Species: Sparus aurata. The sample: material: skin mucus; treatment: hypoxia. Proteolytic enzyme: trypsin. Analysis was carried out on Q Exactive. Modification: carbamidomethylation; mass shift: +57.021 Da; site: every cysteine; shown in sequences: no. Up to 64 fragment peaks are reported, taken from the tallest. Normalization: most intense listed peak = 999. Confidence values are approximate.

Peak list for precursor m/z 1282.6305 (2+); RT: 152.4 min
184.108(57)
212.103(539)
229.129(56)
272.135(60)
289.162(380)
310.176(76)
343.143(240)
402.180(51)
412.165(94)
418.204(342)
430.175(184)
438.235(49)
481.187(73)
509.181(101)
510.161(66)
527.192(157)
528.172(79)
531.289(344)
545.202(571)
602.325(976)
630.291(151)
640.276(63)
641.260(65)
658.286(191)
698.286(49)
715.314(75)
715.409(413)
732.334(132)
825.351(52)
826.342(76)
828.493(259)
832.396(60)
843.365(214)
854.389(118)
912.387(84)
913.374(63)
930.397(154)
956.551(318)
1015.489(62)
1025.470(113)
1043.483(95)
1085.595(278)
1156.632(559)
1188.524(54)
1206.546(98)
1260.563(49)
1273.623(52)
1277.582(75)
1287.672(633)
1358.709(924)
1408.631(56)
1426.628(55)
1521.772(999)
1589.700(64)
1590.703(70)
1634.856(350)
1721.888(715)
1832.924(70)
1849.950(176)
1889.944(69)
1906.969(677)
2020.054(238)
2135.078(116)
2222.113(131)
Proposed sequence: PNMSDLGQSLYAMAEQLIALENR (99%)
Molecular formula: C109H178N30O37S2 | Bonds covered: 20 of 22
Fragment annotation:
184.108(57) a2
212.103(539) b2
229.129(56) ?
272.135(60) y2-NH3
289.162(380) y2
310.176(76) ?
343.143(240) b3
402.180(51) a4
412.165(94) b4-H2O
418.204(342) y3
430.175(184) b4
438.235(49) ?
481.187(73) ?
509.181(101) ?
510.161(66) ?
527.192(157) b5-H2O
528.172(79) b5-NH3
531.289(344) y4
545.202(571) b5
602.325(976) y5
630.291(151) a6
640.276(63) b6-H2O
641.260(65) b6-NH3
658.286(191) b6
698.286(49) b7-NH3
715.314(75) b7
715.409(413) y6
732.334(132) ?
825.351(52) b8-H2O
826.342(76) b8-NH3
828.493(259) y7
832.396(60) ?
843.365(214) b8
854.389(118) ?
912.387(84) b9-H2O
913.374(63) b9-NH3
930.397(154) b9
956.551(318) y8
1015.489(62) a10
1025.470(113) b10-H2O
1043.483(95) b10
1085.595(278) y9
1156.632(559) y10
1188.524(54) b11-H2O
1206.546(98) b11
1260.563(49) b12-NH3
1273.623(52) prec-H2O^2
1277.582(75) b12
1287.672(633) y11
1358.709(924) y12
1408.631(56) b13
1426.628(55) ?
1521.772(999) y13
1589.700(64) ?
1590.703(70) b15-H2O
1634.856(350) y14
1721.888(715) y15
1832.924(70) y16-NH3
1849.950(176) y16
1889.944(69) y17-NH3
1906.969(677) y17
2020.054(238) y18
2135.078(116) y19
2222.113(131) y20